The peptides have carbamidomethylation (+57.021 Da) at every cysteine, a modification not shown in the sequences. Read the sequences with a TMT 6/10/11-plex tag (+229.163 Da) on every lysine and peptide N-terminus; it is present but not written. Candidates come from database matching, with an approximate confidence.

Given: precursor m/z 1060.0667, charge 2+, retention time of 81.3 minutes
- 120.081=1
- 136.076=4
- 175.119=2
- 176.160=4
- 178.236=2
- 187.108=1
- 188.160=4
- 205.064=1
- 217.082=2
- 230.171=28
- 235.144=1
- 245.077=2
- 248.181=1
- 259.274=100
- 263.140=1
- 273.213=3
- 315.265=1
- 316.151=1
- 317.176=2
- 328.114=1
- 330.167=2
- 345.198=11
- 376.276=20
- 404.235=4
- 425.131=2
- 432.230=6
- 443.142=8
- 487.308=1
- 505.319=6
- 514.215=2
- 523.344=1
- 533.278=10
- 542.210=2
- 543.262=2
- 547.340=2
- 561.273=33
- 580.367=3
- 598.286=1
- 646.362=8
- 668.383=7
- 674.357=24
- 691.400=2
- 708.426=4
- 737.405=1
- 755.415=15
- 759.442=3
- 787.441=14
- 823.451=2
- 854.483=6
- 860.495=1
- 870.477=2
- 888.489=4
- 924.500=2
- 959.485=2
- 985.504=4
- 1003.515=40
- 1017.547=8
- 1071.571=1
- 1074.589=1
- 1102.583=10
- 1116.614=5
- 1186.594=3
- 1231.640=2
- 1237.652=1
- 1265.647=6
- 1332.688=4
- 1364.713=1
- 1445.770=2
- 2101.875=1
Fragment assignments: 376.276 is y(1) +K, 505.319 is y(2) +E, 668.383 is y(3) +Y, 755.415 is y(4) +S, 854.483 is y(5) +V, 1017.547 is y(6) +Y, 1116.614 is y(7) +V, 1231.640 is y(8) +D, 1332.688 is y(9) +T, 1445.770 is y(10) +L, 345.198 is b(1) +D, 432.230 is b(2) +S, 561.273 is b(3) +E, 674.357 is b(4) +L, 787.441 is b(5) +L, 888.489 is b(6) +T, 1003.515 is b(7) +D, 1102.583 is b(8) +V, 1265.647 is b(9) +Y, 1364.713 is b(10) +V, 487.308 is y(2)-18, 737.405 is y(4)-18, 543.262 is b(3)-18, 870.477 is b(6)-18, 985.504 is b(7)-18, 404.235 is a(2), 533.278 is a(3), 646.362 is a(4), 759.442 is a(5), 860.495 is a(6), 1074.589 is a(8), 1237.652 is a(9), 187.108 is int. VS, 217.082 is int. SE, 235.144 is int. VY-28, 263.140 is int. VY, 316.151 is int. TDV, 330.167 is int. SEL, 136.076 is immonium Y, 230.171 is cleaved tag
Candidates:
- DSELLTDVYVSYEK - 0.99
PTMs: only the fixed ones | Monoisotopic mass: 2118.1138 Da | Error: +2.4 ppm | Explained intensity: 65% | Cleavages seen: 13 of 13 | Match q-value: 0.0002 | Measured neutral mass: 2118.119 Da

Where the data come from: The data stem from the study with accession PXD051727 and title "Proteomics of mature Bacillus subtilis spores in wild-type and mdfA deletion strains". The sample comes from Bacillus subtilis PY79. Sample details: strain: PY79; material: mature spores; extract: high pH reversed-phase peptide fraction; fraction: 2. The proteins were cleaved with trypsin. Instrument | Orbitrap Fusion.